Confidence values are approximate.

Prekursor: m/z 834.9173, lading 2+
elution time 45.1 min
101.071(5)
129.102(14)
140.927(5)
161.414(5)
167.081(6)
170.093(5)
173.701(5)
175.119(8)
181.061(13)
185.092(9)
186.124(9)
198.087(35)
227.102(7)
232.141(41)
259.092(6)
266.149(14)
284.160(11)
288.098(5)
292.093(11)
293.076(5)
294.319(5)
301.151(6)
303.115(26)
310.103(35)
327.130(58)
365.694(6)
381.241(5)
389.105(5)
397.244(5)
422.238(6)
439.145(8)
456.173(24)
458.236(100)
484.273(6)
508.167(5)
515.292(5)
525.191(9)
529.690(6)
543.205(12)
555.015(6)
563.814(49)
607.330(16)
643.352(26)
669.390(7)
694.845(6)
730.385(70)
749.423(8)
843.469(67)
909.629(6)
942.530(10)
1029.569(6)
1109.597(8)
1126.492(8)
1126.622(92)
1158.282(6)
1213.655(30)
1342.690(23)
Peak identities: nothing assigned
Match: no reliable match
Neutral mass: 1667.820 Da

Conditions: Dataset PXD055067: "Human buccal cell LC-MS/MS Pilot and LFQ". The sample under study is from Homo sapiens. Recorded for this sample: material: buccal epithelial cells; clinical group: schizophrenia. Digestion protease: trypsin. Peptides were fragmented with HCD and the spectra were recorded on Q Exactive HF-X.